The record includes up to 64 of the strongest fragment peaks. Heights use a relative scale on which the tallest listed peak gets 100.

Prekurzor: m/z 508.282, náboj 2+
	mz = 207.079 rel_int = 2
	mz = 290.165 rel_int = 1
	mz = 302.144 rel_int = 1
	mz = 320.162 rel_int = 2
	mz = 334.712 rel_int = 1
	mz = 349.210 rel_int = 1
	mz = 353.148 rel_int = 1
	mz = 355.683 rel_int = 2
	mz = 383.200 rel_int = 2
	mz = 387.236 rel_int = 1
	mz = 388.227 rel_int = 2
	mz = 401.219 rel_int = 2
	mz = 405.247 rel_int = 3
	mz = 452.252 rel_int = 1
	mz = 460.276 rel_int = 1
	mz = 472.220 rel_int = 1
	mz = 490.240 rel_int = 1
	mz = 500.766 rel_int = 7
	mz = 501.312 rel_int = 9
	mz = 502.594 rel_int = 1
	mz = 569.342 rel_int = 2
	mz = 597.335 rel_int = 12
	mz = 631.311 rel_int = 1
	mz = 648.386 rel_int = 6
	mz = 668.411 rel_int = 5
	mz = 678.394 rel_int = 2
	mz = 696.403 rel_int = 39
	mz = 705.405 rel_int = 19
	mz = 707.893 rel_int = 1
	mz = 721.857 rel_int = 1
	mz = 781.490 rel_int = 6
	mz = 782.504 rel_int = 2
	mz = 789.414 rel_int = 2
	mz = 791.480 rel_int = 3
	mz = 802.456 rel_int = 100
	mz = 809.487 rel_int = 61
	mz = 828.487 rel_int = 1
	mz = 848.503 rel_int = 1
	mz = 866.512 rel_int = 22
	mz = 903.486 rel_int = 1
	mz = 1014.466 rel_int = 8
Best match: RPEK(+86.04)VIGM
Match confidence: 90%
Modified residues: hydroxyisobutyrylation on K4 | Chemical formula: C44H78N12O13S | Calculated monoisotopic mass: 1014.5532 Da | Matched intensity: 48% | Bonds covered: 5 of 7 | Taxon: Mus musculus | Termini: one end was not made by the enzyme
Annotation: 207.079: y2, 290.165: b4-H2O 2+, 320.162: y3, 383.200: b3, 401.219: y4-H2O, 405.247: b6 2+, 569.342: a4, 597.335: b4, 668.411: a5, 678.394: b5-H2O, 696.403: b5, 781.490: a6, 791.480: b6-H2O, 809.487: b6, 848.503: b7-H2O, 866.512: b7

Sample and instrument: The sample was obtained from Mus musculus. Conditions of this sample: material: kidney. For digestion, trypsin was used. Spectrometer: timsTOF Pro. Processing: isotope clusters collapsed and converted to charge 1; other peaks left as measured.